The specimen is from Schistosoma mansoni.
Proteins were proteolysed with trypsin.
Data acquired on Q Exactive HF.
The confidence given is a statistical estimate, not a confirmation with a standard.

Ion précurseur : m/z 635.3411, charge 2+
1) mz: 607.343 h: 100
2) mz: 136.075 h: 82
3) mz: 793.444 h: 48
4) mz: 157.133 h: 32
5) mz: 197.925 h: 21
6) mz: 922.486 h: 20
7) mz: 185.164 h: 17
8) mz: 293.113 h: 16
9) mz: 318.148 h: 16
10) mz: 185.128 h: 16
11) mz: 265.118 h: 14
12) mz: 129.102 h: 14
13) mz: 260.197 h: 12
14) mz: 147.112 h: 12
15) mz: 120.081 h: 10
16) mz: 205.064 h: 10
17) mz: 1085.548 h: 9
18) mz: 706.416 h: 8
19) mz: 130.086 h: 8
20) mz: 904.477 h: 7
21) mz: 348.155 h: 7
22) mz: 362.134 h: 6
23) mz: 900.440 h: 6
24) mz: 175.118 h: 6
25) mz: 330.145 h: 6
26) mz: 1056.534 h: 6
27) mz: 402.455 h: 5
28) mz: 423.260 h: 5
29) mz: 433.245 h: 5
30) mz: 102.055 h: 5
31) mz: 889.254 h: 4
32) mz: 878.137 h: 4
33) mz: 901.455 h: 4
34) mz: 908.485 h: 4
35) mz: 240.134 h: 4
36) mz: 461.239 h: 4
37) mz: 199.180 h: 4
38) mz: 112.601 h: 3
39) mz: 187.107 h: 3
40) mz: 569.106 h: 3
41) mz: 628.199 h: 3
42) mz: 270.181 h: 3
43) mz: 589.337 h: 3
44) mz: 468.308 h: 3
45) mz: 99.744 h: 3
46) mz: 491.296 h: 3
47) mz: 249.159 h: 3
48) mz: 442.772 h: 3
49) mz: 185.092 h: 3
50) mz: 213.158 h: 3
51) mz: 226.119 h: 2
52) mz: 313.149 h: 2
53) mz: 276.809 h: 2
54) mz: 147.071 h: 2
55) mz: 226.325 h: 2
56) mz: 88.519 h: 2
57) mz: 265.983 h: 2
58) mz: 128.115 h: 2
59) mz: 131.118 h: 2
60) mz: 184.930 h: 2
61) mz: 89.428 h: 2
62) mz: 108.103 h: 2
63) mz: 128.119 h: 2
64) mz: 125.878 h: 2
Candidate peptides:
* ALYESVPSYLK | 99%
Modifications: none | Theoretical neutral mass: 1268.6653 Da | Precursor error: +1.9 ppm | Intensity explained: 69% | Source protein: Uncharacterized protein (G4LWS5)
What each peak is:
* 147.112 = y1
* 260.197 = y2
* 423.260 = y3
* 607.343 = y5
* 706.416 = y6
* 793.444 = y7
* 922.486 = y8
* 1085.548 = y9
* 185.128 = b2
* 129.102 = y1-H2O
* 130.086 = y1-NH3
* 589.337 = y5-H2O
* 904.477 = y8-H2O
* 157.133 = a2
* 185.092 = internal-PS
* 187.107 = internal-SV
* 265.118 = internal-YE-CO
* 293.113 = internal-YE
* 330.145 = internal-PSY-H2O
* 348.155 = internal-PSY
* 461.239 = internal-PSYL
* 102.055 = immonium E
* 136.075 = immonium Y